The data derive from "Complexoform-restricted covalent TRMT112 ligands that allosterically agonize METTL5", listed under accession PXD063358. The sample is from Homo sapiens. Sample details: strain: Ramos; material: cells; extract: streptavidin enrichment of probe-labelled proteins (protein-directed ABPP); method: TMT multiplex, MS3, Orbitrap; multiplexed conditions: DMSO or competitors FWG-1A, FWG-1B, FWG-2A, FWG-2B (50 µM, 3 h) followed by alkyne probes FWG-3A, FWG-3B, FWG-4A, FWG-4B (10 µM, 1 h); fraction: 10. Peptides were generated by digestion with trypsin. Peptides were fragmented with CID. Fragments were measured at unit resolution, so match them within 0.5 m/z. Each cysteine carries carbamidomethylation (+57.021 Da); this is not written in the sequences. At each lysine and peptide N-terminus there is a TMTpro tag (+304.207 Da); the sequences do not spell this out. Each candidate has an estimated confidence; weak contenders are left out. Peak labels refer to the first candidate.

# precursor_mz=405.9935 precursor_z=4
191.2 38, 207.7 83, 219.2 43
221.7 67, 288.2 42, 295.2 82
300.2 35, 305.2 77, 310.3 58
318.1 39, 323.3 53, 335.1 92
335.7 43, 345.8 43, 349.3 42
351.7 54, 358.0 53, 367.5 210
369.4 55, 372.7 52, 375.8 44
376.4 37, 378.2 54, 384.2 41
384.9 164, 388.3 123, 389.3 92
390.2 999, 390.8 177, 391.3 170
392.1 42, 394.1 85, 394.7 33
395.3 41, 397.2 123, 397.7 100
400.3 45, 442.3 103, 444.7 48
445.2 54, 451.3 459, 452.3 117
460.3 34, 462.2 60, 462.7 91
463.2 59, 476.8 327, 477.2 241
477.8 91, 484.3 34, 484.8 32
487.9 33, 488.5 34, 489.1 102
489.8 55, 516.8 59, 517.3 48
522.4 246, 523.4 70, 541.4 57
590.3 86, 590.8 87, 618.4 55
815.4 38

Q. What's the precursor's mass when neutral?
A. From (m/z − 1.00728) × 4 we get 1619.945 Da.

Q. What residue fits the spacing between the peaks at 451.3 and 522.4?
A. gap=71.1; residue=alanine (A); residue mass=71.0

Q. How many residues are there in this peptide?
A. 8 residues long.

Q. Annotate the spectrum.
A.
y(1) 451.3
b(5)^2 476.8
y(2) 522.4
b(6)^3 367.5
y(1) 13C 452.3
b(1) 442.3
y(3)^2 335.1
y(7)^2 590.8
y(7)^3 394.1
b(2)^2 295.2
y(2) 13C 523.4
y(6)^2 516.8
b(4) 815.4
y(5)^2 460.3

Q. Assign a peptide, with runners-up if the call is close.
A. HM[Oxidation]ILHFAK
Estimated confidence: confident
Other possibilities: none